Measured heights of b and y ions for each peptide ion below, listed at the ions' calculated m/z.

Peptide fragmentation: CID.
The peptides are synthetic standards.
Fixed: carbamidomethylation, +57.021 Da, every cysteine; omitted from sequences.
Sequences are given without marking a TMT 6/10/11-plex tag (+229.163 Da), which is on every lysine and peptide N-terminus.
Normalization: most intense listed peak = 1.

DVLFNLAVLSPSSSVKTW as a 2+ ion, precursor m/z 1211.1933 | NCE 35
BEGIN PEAKS
345.197, 0.05 b1+;
444.266, 0.07 b2+;
557.350, 0.24 b3+;
663.403, 0.15 y3+;
704.418, 0.21 b4+;
762.471, 0.04 y4+;
802.466, 0.02 y13++;
818.461, 0.43 b5+;
849.503, 0.06 y5+;
931.545, 0.59 b6+;
933.022, 0.33 y15++;
936.535, 0.09 y6+;
1002.582, 0.92 b7+;
1023.567, 0.08 y7+;
1058.625, 0.09 b16++;
1101.651, 1.00 b8+;
1109.148, 0.20 b17++;
1120.620, 1.00 y8+;
1214.735, 0.41 b9+;
1301.767, 0.34 b10+;
1320.736, 0.77 y10+;
1419.804, 0.37 y11+;
1485.851, 0.01 b12+;
1490.842, 0.34 y12+;
1603.926, 0.10 y13+;
1717.969, 0.10 y14+;
1758.984, 0.01 b15+;
1865.037, 0.06 y15+;
1978.121, 0.03 y16+
END PEAKS

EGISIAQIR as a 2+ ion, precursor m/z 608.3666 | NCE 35
BEGIN PEAKS
175.119, 0.15 y1+;
288.203, 0.03 y2+;
300.695, 0.01 y5++;
344.211, 0.02 y6++;
359.213, 0.46 b1+;
416.234, 0.31 b2+;
429.264, 0.01 y8++;
487.299, 0.14 y4+;
529.318, 0.50 b3+;
600.383, 0.23 y5+;
616.350, 0.46 b4+;
687.415, 0.76 y6+;
729.434, 0.98 b5+;
800.472, 0.78 b6+;
857.520, 1.00 y8+;
928.530, 0.98 b7+;
1041.614, 0.38 b8+
END PEAKS

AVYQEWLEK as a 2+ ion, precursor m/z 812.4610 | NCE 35
BEGIN PEAKS
301.207, 0.53 b1+;
376.276, 0.74 y1+;
400.276, 0.67 b2+;
505.318, 0.59 y2+;
563.339, 0.51 b3+;
612.827, 0.01 y7++;
618.402, 0.67 y3+;
662.361, 0.02 y8++;
691.398, 0.70 b4+;
820.440, 0.72 b5+;
933.524, 0.62 y5+;
1006.520, 0.54 b6+;
1061.583, 0.44 y6+;
1119.604, 0.47 b7+;
1224.646, 1.00 y7+;
1248.646, 0.67 b8+;
1323.715, 0.49 y8+
END PEAKS